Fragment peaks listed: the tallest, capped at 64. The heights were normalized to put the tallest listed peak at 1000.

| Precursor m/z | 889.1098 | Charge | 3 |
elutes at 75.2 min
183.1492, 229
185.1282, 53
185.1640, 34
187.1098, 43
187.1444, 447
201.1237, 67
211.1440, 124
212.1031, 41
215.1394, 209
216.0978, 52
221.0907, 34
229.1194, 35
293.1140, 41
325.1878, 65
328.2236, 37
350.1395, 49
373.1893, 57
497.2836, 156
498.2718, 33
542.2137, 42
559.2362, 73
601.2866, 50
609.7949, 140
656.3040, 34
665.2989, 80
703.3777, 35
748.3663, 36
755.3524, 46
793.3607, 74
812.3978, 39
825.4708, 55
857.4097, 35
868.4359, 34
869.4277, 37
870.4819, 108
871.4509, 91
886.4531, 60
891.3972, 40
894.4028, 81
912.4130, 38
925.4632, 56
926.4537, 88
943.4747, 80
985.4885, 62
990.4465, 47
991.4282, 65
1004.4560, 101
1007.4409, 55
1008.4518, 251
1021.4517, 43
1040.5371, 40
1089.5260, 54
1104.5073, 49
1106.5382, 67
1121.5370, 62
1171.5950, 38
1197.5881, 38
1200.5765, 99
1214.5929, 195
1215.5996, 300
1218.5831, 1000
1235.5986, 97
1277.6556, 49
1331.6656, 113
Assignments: int. LP-CO 183.15, y1+ 185.13, a2+ 187.14, int. ID-CO 201.12, int. LP 211.14, b2+ 215.14, int. NT 216.10, int. GY 221.09, int. ID 229.12, int. YE 293.11, int. PIN 325.19, b3+ 328.22, y3+ 373.19, y10-NH3++ 601.29, y10++ 609.79, y5+ 665.30, b7-H2O+ 755.35, y6+ 793.36, b8-H2O+ 868.44, b8-NH3+ 869.43, b8+ 886.45, y7+ 894.40, b9-H2O+ 925.46, b9-NH3+ 926.45, b9+ 943.47, y8-NH3+ 991.43, y8+ 1008.45, y9-NH3+ 1104.51, b10+ 1106.54, y9+ 1121.54, y10-H2O+ 1200.58, y10+ 1218.58, y11+ 1331.67
ID: TIIDNTDLGYEVLPINTQYEGMR[Label:13C(6)15N(4)], secure, 99%
Monoisotopic mass: 2664.2981 Da; Matched intensity: 65%; Cleavages seen: 14 of 22; Organism: Homo sapiens; Measured neutral mass: 2664.308 Da; Residues whose order the peaks leave open: T1-I2, D4-L8, E11-V12, Y19-E20, G21-M22

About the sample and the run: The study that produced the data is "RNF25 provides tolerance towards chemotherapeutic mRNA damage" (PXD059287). The sample comes from Homo sapiens. Experimental condition: strain: HAP1; material: cells; dose: 5 µM; time: 4 hours; extract: diGly (ubiquitin remnant) peptide enrichment. The digesting enzyme was trypsin. Mass spectrometer: Q Exactive Plus. Fragmentation method: HCD.